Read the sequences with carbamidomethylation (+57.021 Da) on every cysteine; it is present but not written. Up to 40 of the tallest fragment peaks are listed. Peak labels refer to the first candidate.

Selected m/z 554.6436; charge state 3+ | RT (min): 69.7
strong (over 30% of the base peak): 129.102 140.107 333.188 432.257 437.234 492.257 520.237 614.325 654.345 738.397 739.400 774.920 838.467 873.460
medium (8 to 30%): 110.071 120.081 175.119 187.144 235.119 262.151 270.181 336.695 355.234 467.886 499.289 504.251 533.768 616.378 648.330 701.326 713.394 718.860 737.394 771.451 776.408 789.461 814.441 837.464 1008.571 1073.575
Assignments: 175.119: y1 +R; 333.188: y3 +TG; 432.257: y4 +V; 616.378: y5 +K[Propionyl]; 776.408: y6 +C; 873.460: y7 +P; 437.234: y7++; 1073.575: y9 +TV; 654.345: y11++ +PH; 774.920: y13++ +GK[Propionyl]; 355.234: b3 +IGK[Propionyl]; 789.461: b7; 336.695: b6-H2O++; 771.451: b7-H2O; 235.119: PH internal; 110.071: immonium H
Shortlist:
1. IGK[Propionyl]PHTVPCK[Propionyl]VTGR - probable
Mods: propionylation on K3 and propionylation on K10
Molecular formula: C73H124N22O20S
Calculated monoisotopic mass: 1660.9083 Da
Precursor mass error: +0.4 ppm
Share of listed intensity explained: 45%
Bonds covered: 9 of 13
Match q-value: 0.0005
Taxon: Homo sapiens
Neutral mass: 1660.909 Da

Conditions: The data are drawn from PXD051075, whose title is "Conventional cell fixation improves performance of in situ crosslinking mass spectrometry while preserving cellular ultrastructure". Organisms in this study: Escherichia coli and Homo sapiens. Sample conditions: strain: A549; material: cells; treatment: 4% formaldehyde fixation; dose: 1 mM labeling reagent; time: 30 min labeling; medium: Ham's F-12K with 10% FBS. The sample was digested using trypsin. MS2 spectra: HCD, acquired on Orbitrap Eclipse.